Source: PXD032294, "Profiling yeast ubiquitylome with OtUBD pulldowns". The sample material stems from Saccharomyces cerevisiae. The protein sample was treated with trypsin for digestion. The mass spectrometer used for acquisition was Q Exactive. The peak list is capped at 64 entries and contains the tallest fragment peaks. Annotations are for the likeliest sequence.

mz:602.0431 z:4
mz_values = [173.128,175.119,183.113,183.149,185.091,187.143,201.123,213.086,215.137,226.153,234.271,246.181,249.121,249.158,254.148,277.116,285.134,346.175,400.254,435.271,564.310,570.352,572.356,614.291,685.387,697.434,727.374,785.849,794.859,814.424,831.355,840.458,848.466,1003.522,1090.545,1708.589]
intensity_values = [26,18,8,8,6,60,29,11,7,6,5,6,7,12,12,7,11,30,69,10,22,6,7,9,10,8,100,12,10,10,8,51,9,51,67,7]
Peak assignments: y2 at 246.181; b2 at 285.134; y4 at 400.254; y6 at 570.352; b5 at 614.291; y7 at 685.387; y8 at 814.424
Putative peptide: FHTDIKPDEC[+45.9877]IVFEDGIPGVK (prob. 90%)
Mods: methylthio (MMTS) blocking on C10; Formula: C108H165N25O33S2; Mass error: -0.4 ppm; Explained intensity: 17%; Bond coverage: 7 of 20; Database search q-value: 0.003; From protein: Probable pseudouridine-5'-phosphatase YKL033W-A (YKL033W-A, Q86ZR7); Protein positions: 168-188; Order not shown by the fragments: F1-H2, T3-I5, K6-F13, G16-I17, P18-G19, V20-K21